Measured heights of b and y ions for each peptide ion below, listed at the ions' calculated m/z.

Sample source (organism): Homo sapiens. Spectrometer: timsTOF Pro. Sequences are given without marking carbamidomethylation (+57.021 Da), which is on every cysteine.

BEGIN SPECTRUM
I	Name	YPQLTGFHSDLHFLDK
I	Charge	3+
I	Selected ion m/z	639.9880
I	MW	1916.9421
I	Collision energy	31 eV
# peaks
  261.123|126 (b2)
  389.182|629 (b3)
  522.292|1000 (y4)
  603.314|792 (b5)
  659.351|504 (y5)
  708.849|645 (y12++)
  765.391|400 (y13++)
  772.435|674 (y6)
  829.420|570 (y14++)
  877.947|682 (y15++)
  974.494|385 (y8)
  1111.553|193 (y9)
  1146.521|333 (b10)
END SPECTRUM

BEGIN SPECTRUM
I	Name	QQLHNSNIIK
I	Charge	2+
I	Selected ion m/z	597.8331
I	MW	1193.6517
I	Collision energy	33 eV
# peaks
  373.281|494 (y3)
  487.324|194 (y4)
  507.267|700 (b4)
  688.399|1000 (y6)
  822.385|323 (b7)
  825.458|371 (y7)
  935.469|670 (b8)
  938.542|124 (y8)
END SPECTRUM

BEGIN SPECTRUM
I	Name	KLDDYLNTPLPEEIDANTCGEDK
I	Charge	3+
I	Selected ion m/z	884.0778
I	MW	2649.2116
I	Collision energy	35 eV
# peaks
  262.140|1000 (y2)
  472.240|706 (b4)
  482.243|776 (b8++)
  587.311|755 (b10++)
  608.234|294 (y5)
  635.304|518 (b5)
  709.282|853 (y6)
  739.309|797 (y13++)
  764.880|755 (b13++)
  823.325|510 (y7)
  844.378|497 (y15++)
  862.430|497 (b7)
  894.362|510 (y8)
  894.901|294 (y16++)
  963.478|343 (b8)
  1008.465|734 (y18++)
  1009.389|385 (y9)
  1022.000|811 (b18++)
  1122.473|238 (y10)
  1173.615|665 (b10)
  1251.516|623 (y11)
  1380.558|497 (y12)
  1477.611|629 (y13)
END SPECTRUM

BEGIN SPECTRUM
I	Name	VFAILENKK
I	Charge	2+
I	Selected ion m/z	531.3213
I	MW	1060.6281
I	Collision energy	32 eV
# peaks
  247.144|433 (b2)
  318.181|348 (b3)
  389.251|356 (y3)
  518.293|263 (y4)
  631.377|624 (y5)
  744.461|219 (y6)
  815.499|1000 (y7)
  962.567|198 (y8)
END SPECTRUM

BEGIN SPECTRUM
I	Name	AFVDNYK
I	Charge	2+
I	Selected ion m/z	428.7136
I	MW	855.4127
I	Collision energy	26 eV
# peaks
  310.176|373 (y2)
  424.219|288 (y3)
  539.246|1000 (y4)
  638.314|288 (y5)
  785.383|251 (y6)
END SPECTRUM